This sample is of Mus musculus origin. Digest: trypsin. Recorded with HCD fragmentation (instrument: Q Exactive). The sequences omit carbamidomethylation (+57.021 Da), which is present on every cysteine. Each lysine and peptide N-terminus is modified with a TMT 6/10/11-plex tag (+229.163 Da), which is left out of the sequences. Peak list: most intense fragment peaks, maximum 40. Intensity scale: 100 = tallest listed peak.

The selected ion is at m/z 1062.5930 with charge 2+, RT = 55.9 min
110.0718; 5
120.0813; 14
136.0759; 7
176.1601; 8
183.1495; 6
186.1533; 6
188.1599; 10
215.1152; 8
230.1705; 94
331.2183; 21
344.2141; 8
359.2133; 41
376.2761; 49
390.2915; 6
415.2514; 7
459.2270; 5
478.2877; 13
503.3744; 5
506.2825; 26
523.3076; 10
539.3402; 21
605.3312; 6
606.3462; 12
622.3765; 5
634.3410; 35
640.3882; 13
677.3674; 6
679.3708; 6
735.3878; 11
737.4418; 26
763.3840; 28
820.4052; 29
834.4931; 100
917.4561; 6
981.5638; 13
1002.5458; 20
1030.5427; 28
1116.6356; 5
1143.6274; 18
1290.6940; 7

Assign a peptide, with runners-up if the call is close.
EFQEGPLLFPPTYK
Confidence: 0.99
Alternatives: n/a

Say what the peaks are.
| m/z | ion |
|---|---|
| 376.28 | y(1) |
| 539.34 | y(2) |
| 640.39 | y(3) |
| 737.44 | y(4) |
| 834.49 | y(5) |
| 981.56 | y(6) |
| 359.21 | b(1) |
| 506.28 | b(2) |
| 634.34 | b(3) |
| 763.38 | b(4) |
| 820.41 | b(5) |
| 917.46 | b(6) |
| 1030.54 | b(7) |
| 1143.63 | b(8) |
| 1290.69 | b(9) |
| 622.38 | y(3)-H2O |
| 331.22 | a(1) |
| 478.29 | a(2) |
| 606.35 | a(3) |
| 735.39 | a(4) |
| 1002.55 | a(7) |
| 459.23 | internal PPTY |
| 120.08 | immonium F |
| 136.08 | immonium Y |
| 230.17 | cleaved tag |

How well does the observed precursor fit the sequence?
From the calculated m/z, 1062.5927, an error of +0.3 ppm follows.

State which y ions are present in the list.
y1, y2, y3, y4, y5 and y6.

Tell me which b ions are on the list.
b1, b2, b3, b4, b5, b6, b7, b8 and b9.

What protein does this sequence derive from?
Inositol polyphosphate 5-phosphatase K (Inpp5k, Q8C5L6), residues 253 to 266.